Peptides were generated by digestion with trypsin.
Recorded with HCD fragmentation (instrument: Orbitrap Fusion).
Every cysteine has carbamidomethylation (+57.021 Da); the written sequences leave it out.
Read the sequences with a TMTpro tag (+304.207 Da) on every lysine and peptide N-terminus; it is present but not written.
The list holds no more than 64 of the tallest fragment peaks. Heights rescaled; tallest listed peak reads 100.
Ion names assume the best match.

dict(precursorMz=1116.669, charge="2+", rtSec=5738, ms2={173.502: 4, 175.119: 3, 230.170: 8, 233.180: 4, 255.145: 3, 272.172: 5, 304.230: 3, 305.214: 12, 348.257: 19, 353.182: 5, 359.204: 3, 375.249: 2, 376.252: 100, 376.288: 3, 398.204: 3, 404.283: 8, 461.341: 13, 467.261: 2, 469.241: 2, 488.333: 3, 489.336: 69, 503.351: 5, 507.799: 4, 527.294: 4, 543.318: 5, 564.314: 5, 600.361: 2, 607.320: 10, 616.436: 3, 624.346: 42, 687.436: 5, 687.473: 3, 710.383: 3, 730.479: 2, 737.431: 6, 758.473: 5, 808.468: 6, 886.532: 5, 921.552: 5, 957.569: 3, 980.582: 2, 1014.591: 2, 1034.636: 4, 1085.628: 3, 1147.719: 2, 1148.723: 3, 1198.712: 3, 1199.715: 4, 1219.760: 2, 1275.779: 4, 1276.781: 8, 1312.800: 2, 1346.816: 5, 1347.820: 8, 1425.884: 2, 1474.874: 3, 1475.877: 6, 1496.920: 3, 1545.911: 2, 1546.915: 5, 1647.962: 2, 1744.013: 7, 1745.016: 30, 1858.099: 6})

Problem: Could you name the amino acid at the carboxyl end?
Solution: R (arginine).

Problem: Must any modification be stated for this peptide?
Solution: No.

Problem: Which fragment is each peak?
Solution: 175.12 -> y1 +R; 272.17 -> y2 +P; 359.20 -> y3 +S; 527.29 -> y5 +PA; 624.35 -> y6 +P; 737.43 -> y7 +L; 808.47 -> y8 +A; 921.55 -> y9 +L; 1034.64 -> y10 +L; 1147.72 -> y11 +L; 1275.78 -> y13 +GA; 1346.82 -> y14 +A; 1474.87 -> y15 +Q; 1545.91 -> y16 +A; 1744.01 -> y18 +PT; 376.25 -> b1 +A; 489.34 -> b2 +L; 687.44 -> b4 +PT; 758.47 -> b5 +A; 886.53 -> b6 +Q; 957.57 -> b7 +A; 1014.59 -> b8 +G; 1085.63 -> b9 +A; 1198.71 -> b10 +L; 255.15 -> y2-NH3; 607.32 -> y6-NH3; 348.26 -> a1; 461.34 -> a2; 730.48 -> a5; 353.18 -> internal PPAS; 398.20 -> internal PTAQ; 469.24 -> internal PTAQA; 305.21 -> whole tag; 1148.72 -> y11 isotope; 1199.72 -> b10 isotope

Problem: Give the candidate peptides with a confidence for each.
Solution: ALPTAQAGALLLALPPASPR (99%)

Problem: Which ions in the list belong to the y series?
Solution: y1, y2, y3, y5, y6, y7, y8, y9, y10, y11, y13, y14, y15, y16 and y18.